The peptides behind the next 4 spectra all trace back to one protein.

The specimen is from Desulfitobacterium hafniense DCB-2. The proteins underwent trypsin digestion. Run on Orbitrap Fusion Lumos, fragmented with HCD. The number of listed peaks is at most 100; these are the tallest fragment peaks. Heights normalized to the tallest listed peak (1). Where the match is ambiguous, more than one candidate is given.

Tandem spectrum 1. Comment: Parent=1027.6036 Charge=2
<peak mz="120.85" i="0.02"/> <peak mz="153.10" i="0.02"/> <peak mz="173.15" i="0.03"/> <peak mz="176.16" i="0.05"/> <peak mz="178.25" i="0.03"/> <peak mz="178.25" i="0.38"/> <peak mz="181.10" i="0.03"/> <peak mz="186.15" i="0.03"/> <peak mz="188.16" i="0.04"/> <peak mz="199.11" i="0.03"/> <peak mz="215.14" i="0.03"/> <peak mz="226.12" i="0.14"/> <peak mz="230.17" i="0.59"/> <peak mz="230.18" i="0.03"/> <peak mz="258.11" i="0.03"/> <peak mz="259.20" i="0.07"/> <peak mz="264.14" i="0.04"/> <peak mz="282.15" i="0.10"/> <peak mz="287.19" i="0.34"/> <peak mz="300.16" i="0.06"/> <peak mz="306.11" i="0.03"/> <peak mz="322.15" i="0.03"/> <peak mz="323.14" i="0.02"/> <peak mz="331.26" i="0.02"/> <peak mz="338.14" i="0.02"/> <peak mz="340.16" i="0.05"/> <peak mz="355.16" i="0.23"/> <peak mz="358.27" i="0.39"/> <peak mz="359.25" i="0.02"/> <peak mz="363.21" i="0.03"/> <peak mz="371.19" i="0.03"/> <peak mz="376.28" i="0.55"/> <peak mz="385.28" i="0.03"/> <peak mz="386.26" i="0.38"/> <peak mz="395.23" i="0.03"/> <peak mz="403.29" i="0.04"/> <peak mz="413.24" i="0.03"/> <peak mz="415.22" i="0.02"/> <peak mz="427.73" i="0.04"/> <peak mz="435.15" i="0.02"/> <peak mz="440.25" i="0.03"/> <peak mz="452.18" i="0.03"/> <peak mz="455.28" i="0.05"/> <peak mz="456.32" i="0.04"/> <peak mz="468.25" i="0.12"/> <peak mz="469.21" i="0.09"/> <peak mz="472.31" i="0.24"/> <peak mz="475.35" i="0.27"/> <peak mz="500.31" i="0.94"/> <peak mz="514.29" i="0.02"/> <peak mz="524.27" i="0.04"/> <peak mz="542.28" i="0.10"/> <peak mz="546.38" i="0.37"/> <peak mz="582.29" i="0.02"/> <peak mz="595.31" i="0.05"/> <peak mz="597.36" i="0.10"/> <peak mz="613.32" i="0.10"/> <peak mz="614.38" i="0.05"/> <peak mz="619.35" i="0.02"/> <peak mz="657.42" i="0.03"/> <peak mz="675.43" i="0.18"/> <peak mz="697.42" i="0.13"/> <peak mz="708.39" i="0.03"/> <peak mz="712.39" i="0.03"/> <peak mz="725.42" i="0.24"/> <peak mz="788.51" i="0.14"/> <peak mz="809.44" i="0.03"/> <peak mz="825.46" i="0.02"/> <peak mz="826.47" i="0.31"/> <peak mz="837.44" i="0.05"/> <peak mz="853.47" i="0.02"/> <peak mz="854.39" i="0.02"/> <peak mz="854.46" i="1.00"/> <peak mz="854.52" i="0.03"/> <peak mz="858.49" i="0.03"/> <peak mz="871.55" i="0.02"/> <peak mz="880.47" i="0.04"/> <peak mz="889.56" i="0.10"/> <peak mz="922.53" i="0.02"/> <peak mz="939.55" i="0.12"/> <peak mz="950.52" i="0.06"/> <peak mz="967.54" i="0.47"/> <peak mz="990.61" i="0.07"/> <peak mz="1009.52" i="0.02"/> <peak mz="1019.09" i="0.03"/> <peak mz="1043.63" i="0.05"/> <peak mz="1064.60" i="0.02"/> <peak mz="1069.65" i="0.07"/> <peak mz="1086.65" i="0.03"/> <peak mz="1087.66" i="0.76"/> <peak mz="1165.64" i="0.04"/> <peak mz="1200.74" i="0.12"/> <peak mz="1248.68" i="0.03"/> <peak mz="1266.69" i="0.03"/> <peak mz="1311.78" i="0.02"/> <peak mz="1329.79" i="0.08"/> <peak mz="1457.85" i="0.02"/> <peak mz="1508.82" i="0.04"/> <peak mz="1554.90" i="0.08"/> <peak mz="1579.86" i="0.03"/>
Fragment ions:
* 376.28 = y1
* 475.35 = y2
* 546.38 = y3
* 675.43 = y4
* 788.51 = y5
* 889.56 = y6
* 990.61 = y7
* 1087.66 = y8
* 1200.74 = y9
* 1329.79 = y10
* 1457.85 = y11
* 1554.90 = y12
* 287.19 = b1
* 386.26 = b2
* 500.31 = b3
* 597.36 = b4
* 725.42 = b5
* 854.46 = b6
* 967.54 = b7
* 1064.60 = b8
* 1165.64 = b9
* 1266.69 = b10
* 1508.82 = b12
* 1579.86 = b13
* 359.25 = y1-NH3
* 657.42 = y4-H2O
* 871.55 = y6-H2O
* 1069.65 = y8-H2O
* 1311.78 = y10-H2O
* 826.47 = y13-NH3^2
* 708.39 = b5-NH3
* 837.44 = b6-NH3
* 950.52 = b7-NH3
* 1248.68 = b10-H2O
* 259.20 = a1
* 358.27 = a2
* 472.31 = a3
* 697.42 = a5
* 939.55 = a7
* 1019.09 = precursor-NH3^2
* 181.10 = internal PT-H2O
* 199.11 = internal PT
* 215.14 = internal TL
* 226.12 = internal PQ
* 258.11 = internal QE
* 282.15 = internal PTT-H2O
* 300.16 = internal PTT
* 340.16 = internal NPQ
* 355.16 = internal PQE
* 371.19 = internal QEL
* 413.24 = internal LPTT
* 415.22 = internal TLEA
* 468.25 = internal PQEL
* 469.21 = internal NPQE
* 542.28 = internal PTTLE
* 613.32 = internal PTTLEA
* 230.17 = whole tag
ID: (+229.16)-GVNPQELPTTLEAVK(+229.16)
Est. probability: 99%

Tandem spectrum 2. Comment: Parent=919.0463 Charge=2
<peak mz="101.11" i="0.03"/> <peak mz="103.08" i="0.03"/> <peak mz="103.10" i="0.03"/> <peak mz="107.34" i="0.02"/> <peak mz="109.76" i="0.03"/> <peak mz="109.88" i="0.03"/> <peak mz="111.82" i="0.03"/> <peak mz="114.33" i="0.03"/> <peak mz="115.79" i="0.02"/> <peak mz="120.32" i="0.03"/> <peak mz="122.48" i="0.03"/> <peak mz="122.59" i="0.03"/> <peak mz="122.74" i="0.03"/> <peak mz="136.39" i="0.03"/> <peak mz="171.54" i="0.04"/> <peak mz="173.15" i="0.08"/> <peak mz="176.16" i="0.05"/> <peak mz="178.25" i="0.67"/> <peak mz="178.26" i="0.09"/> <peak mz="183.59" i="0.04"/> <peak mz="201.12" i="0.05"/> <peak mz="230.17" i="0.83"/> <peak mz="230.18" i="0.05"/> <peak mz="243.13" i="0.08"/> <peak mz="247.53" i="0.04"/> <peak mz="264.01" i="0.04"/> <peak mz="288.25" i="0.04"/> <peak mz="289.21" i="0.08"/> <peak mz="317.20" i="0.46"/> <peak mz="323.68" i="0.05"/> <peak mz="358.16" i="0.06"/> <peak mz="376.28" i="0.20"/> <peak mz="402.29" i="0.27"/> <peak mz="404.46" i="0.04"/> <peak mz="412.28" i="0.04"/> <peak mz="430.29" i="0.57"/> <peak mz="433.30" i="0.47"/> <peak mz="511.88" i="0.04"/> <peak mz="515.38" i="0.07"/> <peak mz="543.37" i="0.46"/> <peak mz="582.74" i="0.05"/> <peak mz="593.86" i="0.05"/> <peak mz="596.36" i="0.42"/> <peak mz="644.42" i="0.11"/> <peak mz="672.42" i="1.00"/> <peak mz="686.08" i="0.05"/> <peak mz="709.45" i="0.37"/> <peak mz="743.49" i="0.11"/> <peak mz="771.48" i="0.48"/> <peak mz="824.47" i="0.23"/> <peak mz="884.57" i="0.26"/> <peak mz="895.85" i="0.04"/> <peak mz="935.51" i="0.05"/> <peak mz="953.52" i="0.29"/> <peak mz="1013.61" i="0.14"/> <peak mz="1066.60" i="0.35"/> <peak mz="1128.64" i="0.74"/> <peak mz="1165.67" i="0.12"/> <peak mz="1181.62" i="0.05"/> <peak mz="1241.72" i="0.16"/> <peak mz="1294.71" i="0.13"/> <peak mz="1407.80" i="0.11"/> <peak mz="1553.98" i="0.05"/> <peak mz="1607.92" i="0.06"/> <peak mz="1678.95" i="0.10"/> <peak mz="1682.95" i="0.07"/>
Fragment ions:
* 376.28 = y1
* 433.30 = y2
* 596.36 = y3
* 709.45 = y4
* 824.47 = y5
* 953.52 = y6
* 1066.60 = y7
* 1165.67 = y8
* 1294.71 = y9
* 1407.80 = y10
* 317.20 = b1
* 430.29 = b2
* 543.37 = b3
* 672.42 = b4
* 771.48 = b5
* 884.57 = b6
* 1013.61 = b7
* 1128.64 = b8
* 1241.72 = b9
* 935.51 = y6-H2O
* 412.28 = b2-H2O
* 289.21 = a1
* 402.29 = a2
* 515.38 = a3
* 644.42 = a4
* 743.49 = a5
* 243.13 = internal LE
* 358.16 = internal LED
* 230.17 = whole tag
ID: (+229.16)-SLLEVLEDIYGK(+229.16)
Est. probability: 99%

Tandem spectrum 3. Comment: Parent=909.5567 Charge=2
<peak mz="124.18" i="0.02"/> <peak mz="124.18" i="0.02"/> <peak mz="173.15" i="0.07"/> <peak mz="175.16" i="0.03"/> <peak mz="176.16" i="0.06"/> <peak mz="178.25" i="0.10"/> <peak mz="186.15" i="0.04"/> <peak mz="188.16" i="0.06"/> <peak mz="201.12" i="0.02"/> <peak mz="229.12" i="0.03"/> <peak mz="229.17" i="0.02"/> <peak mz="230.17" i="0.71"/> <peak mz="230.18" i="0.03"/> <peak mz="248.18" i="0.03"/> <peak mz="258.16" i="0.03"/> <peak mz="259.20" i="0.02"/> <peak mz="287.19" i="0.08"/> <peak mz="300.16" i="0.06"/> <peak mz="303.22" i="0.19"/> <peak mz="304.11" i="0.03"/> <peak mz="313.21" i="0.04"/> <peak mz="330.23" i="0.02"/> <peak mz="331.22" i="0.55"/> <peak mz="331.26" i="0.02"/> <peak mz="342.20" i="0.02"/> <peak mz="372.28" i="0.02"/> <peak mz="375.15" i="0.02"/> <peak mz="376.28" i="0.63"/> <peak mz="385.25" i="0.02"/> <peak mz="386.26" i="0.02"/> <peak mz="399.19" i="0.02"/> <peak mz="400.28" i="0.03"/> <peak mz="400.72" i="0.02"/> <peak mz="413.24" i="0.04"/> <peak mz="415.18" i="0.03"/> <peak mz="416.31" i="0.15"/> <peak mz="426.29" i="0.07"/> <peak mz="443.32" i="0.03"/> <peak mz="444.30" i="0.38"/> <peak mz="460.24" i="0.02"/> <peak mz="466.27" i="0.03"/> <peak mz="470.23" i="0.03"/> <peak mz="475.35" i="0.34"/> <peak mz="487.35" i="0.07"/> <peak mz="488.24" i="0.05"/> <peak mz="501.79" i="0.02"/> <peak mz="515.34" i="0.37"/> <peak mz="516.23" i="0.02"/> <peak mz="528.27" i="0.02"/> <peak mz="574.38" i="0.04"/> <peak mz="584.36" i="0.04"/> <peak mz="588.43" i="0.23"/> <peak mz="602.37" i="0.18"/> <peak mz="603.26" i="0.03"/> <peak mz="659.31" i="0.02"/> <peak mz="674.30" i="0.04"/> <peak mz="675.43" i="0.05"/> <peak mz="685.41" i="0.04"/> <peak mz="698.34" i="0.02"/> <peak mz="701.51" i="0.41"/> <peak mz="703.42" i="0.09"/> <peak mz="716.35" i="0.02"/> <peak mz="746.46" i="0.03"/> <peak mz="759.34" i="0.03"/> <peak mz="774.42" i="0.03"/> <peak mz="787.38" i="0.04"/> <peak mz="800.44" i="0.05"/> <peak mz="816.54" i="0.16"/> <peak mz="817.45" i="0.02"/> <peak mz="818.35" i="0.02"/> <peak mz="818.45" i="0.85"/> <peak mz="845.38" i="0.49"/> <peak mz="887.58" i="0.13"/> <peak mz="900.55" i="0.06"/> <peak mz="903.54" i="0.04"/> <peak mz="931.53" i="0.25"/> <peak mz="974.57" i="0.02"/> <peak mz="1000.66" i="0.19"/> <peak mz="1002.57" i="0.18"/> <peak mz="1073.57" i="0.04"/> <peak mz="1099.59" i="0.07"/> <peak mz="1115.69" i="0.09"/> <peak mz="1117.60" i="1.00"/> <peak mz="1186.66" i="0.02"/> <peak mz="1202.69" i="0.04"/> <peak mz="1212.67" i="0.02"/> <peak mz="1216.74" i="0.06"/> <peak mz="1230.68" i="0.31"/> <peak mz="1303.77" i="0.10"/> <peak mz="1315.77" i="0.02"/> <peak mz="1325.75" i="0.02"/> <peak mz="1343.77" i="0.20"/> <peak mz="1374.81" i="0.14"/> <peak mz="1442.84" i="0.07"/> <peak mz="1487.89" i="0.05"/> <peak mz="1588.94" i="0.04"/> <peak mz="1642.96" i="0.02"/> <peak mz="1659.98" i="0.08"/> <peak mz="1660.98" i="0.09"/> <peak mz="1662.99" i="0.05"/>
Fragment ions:
* 376.28 = y1
* 475.35 = y2
* 588.43 = y3
* 701.51 = y4
* 816.54 = y5
* 887.58 = y6
* 1000.66 = y7
* 1115.69 = y8
* 1216.74 = y9
* 1303.77 = y10
* 1374.81 = y11
* 1487.89 = y12
* 331.22 = b1
* 444.30 = b2
* 515.34 = b3
* 602.37 = b4
* 703.42 = b5
* 818.45 = b6
* 931.53 = b7
* 1002.57 = b8
* 1117.60 = b9
* 1230.68 = b10
* 1343.77 = b11
* 1442.84 = b12
* 426.29 = b2-H2O
* 584.36 = b4-H2O
* 685.41 = b5-H2O
* 800.44 = b6-H2O
* 1099.59 = b9-H2O
* 1212.67 = b10-H2O
* 1325.75 = b11-H2O
* 303.22 = a1
* 416.31 = a2
* 487.35 = a3
* 574.38 = a4
* 675.43 = a5
* 903.54 = a7
* 974.57 = a8
* 1202.69 = a10
* 1315.77 = a11
* 900.55 = precursor-H2O^2
* 201.12 = internal DL-CO
* 229.12 = internal DL
* 300.16 = internal DLA
* 304.11 = internal STD
* 342.20 = internal DLL
* 375.15 = internal ASTD
* 413.24 = internal LADL
* 415.18 = internal DLAD
* 230.17 = whole tag
ID: (+229.16)-TIASTDLADLLVK(+229.16)
Est. probability: 99%

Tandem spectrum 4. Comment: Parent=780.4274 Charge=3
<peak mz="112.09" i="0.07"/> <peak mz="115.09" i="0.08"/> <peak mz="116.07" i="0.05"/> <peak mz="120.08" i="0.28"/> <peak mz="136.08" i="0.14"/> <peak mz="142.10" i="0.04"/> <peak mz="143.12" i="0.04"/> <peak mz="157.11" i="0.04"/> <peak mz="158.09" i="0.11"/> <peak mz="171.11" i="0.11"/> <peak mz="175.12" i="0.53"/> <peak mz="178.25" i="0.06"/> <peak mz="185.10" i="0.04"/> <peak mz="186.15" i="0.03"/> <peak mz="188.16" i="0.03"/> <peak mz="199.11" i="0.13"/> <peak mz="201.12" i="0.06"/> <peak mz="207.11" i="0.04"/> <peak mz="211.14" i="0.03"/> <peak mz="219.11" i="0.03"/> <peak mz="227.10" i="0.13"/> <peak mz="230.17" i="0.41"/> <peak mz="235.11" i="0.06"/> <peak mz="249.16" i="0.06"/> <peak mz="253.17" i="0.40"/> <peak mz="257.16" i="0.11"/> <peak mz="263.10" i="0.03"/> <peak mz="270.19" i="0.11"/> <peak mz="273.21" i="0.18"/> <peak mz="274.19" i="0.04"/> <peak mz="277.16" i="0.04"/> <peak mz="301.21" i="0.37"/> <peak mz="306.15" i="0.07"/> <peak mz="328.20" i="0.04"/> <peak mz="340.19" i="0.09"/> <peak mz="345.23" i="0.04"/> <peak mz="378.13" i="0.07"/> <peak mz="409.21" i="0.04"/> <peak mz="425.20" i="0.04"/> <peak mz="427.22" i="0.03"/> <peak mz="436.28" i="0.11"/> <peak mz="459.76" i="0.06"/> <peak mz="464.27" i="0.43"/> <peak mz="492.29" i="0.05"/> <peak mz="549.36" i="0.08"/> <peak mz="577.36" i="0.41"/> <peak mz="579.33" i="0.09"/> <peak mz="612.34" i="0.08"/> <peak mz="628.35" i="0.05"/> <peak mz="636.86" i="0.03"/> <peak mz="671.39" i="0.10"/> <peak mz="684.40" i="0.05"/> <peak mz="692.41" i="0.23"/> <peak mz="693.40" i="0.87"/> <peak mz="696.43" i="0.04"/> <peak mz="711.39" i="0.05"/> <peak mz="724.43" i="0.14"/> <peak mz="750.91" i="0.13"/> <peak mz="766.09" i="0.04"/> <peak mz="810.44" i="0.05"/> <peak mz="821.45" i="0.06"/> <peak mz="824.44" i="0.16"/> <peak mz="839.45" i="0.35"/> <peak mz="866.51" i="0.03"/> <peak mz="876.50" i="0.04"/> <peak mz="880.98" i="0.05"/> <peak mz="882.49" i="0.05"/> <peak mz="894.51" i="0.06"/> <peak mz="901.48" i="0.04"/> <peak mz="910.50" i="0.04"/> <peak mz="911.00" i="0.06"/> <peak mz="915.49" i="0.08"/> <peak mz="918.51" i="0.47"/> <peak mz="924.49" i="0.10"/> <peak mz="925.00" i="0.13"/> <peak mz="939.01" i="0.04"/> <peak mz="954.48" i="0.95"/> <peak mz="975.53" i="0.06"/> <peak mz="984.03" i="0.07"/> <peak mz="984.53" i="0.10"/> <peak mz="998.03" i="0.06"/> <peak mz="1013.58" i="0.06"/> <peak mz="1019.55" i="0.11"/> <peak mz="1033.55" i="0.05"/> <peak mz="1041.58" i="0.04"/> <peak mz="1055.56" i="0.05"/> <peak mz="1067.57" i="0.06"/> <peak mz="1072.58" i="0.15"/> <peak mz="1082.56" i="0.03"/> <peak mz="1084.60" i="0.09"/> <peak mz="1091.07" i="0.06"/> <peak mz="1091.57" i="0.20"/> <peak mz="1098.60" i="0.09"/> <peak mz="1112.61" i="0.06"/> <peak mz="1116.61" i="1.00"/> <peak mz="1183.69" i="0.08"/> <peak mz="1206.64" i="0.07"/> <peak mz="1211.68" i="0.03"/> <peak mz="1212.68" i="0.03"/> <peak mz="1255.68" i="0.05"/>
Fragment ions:
* 175.12 = y1
* 274.19 = y2
* 345.23 = y3
* 492.29 = y4
* 579.33 = y5
* 692.41 = y6
* 821.45 = y7
* 918.51 = y8
* 459.76 = y8^2
* 1019.55 = y9
* 1116.61 = y10
* 636.86 = y11^2
* 693.40 = y12^2
* 750.91 = y13^2
* 301.21 = b1
* 464.27 = b2
* 577.36 = b3
* 724.43 = b4
* 839.45 = b5
* 954.48 = b6
* 1067.57 = b7
* 612.34 = b8^2
* 711.39 = b10^2
* 824.44 = b12^2
* 880.98 = b13^2
* 924.49 = b14^2
* 998.03 = b15^2
* 1033.55 = b16^2
* 157.11 = y1-H2O
* 158.09 = y1-NH3
* 257.16 = y2-NH3
* 328.20 = y3-NH3
* 901.48 = y8-NH3
* 1098.60 = y10-H2O
* 1255.68 = y11-NH3
* 628.35 = y11-NH3^2
* 684.40 = y12-H2O^2
* 1206.64 = b8-NH3
* 915.49 = b14-H2O^2
* 273.21 = a1
* 436.28 = a2
* 549.36 = a3
* 696.43 = a4
* 143.12 = internal AV-CO
* 171.11 = internal AV
* 199.11 = internal PT
* 201.12 = internal LS
* 207.11 = internal SF-CO
* 219.11 = internal FA
* 227.10 = internal PE
* 235.11 = internal SF
* 249.16 = internal YL-CO
* 263.10 = internal FD
* 270.19 = internal LR
* 277.16 = internal YL
* 306.15 = internal SFA
* 340.19 = internal PEL
* 378.13 = internal FDD
* 425.20 = internal PTPE
* 427.22 = internal PELS
* 112.09 = imm. R-NH3
* 120.08 = imm. F
* 136.08 = imm. Y
* 230.17 = whole tag
* 925.00 = b14^2 iso1
ID: (+229.16)-AYLFDDLRPTPELSFAVR
Est. probability: 99%

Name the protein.
Phosphoglucomutase (Dhaf_2815, B8FXC0).

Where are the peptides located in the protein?
AYLFDDLRPTPELSFAVR (114-131), TIASTDLADLLVK (354-366), SLLEVLEDIYGK (439-450), GVNPQELPTTLEAVK (552-566).

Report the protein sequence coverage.
58 of the 575 residues, or 10%.